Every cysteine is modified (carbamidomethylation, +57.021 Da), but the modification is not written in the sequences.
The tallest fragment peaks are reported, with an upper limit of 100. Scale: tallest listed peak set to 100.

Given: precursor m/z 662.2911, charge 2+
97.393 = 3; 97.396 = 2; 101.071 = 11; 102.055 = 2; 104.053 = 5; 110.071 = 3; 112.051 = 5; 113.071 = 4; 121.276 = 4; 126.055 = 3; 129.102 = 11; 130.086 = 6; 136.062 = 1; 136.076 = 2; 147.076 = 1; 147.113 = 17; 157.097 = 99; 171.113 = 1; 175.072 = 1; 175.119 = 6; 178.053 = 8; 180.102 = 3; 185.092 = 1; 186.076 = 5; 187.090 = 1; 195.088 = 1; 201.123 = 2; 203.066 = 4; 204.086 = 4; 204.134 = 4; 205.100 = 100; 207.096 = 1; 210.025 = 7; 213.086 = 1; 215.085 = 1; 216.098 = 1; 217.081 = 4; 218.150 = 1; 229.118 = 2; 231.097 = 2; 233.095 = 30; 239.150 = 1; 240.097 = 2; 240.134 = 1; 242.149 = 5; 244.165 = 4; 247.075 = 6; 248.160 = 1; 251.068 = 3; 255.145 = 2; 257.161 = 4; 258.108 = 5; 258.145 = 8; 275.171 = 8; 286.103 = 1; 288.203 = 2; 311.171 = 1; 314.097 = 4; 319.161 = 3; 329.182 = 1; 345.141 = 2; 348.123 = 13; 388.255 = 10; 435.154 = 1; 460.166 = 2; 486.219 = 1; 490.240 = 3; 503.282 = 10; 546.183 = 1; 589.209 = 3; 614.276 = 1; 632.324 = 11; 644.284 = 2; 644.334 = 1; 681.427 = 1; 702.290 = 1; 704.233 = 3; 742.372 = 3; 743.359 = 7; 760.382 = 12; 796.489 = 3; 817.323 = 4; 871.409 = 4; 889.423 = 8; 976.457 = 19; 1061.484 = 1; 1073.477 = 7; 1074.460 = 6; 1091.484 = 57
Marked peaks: 147.113 -> y1 | 275.171 -> y2 | 388.255 -> y3 | 503.282 -> y4 | 632.324 -> y5 | 760.382 -> y6 | 889.423 -> y7 | 976.457 -> y8 | 1091.484 -> y9 | 233.095 -> b2 | 348.123 -> b3 | 435.154 -> b4 | 129.102 -> y1-H2O | 130.086 -> y1-NH3 | 257.161 -> y2-H2O | 258.145 -> y2-NH3 | 742.372 -> y6-H2O | 743.359 -> y6-NH3 | 871.409 -> y7-H2O | 1073.477 -> y9-H2O | 1074.460 -> y9-NH3 | 215.085 -> b2-H2O | 546.183 -> b5-H2O | 205.100 -> a2 | 175.072 -> internal DS-CO | 201.123 -> internal DL-CO | 203.066 -> internal DS | 217.081 -> internal SE | 229.118 -> internal DL | 240.097 -> internal EQ-H2O | 242.149 -> internal LQ | 247.075 -> internal MD | 258.108 -> internal EQ | 345.141 -> internal SEQ | 460.166 -> internal DSEQ | 486.219 -> internal QEDL | 101.071 -> immonium Q | 102.055 -> immonium E | 104.053 -> immonium M
Match: TMDSEQEDLQK [99%]
Chemical formula: C52H86N14O24S; Theoretical neutral mass: 1322.5660 Da; Precursor mass error: +1.2 ppm; Bonds covered: 9 of 10; Precursor neutral mass: 1322.568 Da; Stretches of unproven order: T1-M2

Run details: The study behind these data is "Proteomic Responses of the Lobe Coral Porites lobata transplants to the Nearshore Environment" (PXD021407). The sample under study is from Porites lobata. Reciprocal transplant experiment with lobe coral colonies from a polluted nearshore site and a less polluted offshore site, testing whether the populations are locally adapted. Fragments of three colonies per population were back- or cross-transplanted for 30 days (4 origin-by-site treatments) and the coral host proteome was compared. Sample conditions: material: coral fragment; extract: host S9 post-mitochondrial protein fraction, tryptic digest. The digest was prepared with trypsin. Instrument: Q Exactive, HCD.